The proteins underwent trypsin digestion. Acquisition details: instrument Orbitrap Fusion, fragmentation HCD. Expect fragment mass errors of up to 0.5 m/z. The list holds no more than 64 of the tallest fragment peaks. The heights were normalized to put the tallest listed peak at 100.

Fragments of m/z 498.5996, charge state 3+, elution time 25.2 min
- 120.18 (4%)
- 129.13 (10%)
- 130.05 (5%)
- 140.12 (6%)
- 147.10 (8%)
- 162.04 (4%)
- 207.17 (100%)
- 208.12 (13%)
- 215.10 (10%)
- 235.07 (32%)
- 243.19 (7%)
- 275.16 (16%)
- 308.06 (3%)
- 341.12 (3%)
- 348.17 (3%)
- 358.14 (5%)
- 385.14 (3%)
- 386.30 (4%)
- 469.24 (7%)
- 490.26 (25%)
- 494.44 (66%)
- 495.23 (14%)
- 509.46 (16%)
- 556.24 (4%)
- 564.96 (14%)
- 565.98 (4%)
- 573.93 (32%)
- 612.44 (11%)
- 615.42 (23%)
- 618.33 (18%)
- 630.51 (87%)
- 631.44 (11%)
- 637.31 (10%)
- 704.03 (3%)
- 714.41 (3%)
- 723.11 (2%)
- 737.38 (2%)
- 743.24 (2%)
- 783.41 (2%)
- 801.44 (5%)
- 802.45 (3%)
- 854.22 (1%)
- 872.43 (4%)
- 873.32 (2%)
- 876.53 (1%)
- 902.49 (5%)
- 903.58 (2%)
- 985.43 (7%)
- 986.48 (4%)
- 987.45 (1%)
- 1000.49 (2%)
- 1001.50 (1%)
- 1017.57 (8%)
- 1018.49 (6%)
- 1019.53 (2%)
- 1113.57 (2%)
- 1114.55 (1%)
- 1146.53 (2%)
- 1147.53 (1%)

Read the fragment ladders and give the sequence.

Given a precursor m/z of 498.5996 and a charge of 3+, the neutral mass equals 1492.777 Da.

y ions in order from the C-terminus, measured from water plus a proton (19.018):
y1 147.10: +128.08 = K/Q
y2 275.16: +128.06 = K/Q
y(n) 615.42: +340.26 = an unassigned stretch
y(n) 714.41: +98.99 = V
y(n) 801.44: +87.03 = S
y(n) 902.49: +101.05 = T
y(n) 1017.57: +115.08 = D
y(n) 1146.53: +128.96 = E
From the final y ion to the full peptide (MH+): 347.25 = an unassigned stretch

b ladder (N-terminus first), start = proton (1.007):
b(n) 235.07: +234.06 = an unassigned stretch
b(n) 348.17: +113.10 = L/I

Result: [234.06]LEDTSV[340.26](K/Q)(K/Q), incomplete where a mass is shown. Any L could be I.

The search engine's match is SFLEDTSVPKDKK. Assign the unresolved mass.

SF weighs 234.100, for the gap of 234.06.
PKD weighs 340.175, for the gap of 340.26.
Peptide mass: 1492.777 Da (calculated).

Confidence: secure, 99%
Annotation: 207.17 = a2; 630.51 = y11(2+); 235.07 = b2; 573.93 = y10(2+); 615.42 = y5; 509.46 = y9(2+); 275.16 = y2; 564.96 = y10-H2O(2+); 129.13 = y1-H2O; 147.10 = y1; 1017.57 = y9; 902.49 = y8; 801.44 = y7; 120.18 = immonium F; 704.03 = y12(2+); 714.41 = y6; 348.17 = b3; 1000.49 = y9-NH3; 1146.53 = y10; 903.58 = y8+i; 1147.53 = y10+i; 1001.50 = y9-NH3+i